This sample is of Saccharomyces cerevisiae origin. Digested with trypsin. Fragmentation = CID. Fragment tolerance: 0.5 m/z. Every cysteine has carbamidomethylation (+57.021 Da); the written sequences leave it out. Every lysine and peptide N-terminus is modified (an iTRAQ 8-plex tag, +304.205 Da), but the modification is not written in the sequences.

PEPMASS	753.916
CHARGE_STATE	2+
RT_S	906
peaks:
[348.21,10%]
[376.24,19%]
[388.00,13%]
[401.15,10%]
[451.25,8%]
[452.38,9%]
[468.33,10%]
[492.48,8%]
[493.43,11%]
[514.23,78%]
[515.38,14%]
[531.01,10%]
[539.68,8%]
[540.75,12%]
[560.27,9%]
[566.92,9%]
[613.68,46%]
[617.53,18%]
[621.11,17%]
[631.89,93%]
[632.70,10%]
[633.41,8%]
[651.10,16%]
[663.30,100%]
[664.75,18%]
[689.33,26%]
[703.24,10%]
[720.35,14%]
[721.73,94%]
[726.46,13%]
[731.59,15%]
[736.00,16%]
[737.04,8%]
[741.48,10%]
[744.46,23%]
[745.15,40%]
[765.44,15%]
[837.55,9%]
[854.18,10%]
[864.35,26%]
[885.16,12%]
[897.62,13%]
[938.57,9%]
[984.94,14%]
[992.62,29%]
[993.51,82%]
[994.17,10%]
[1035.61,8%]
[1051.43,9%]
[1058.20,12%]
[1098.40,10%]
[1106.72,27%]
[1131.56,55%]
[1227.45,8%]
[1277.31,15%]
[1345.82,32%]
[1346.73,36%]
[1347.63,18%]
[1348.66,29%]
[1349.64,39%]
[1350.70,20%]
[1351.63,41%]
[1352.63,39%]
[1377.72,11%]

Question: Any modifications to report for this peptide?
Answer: No, nothing to report.

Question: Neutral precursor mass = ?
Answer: Computed: 1505.817 Da. Method: (m/z − 1.00728) × 2.

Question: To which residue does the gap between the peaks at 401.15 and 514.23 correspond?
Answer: The difference is 113.08, which corresponds to leucine or isoleucine (L/I), residue mass 113.08.

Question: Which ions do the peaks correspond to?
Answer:
401.15	y3
514.23	y4
1131.56	y9
376.24	b1
765.44	b4
864.35	b5
993.51	b6
1106.72	b7
631.89	b8^2
348.21	a1
745.15	precursor-H2O^2
515.38	y4 iso1

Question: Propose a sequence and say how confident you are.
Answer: AFNQVEIRPE 99%

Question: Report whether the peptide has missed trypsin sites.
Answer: Zero missed sites.

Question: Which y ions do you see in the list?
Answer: y3, y4 and y9.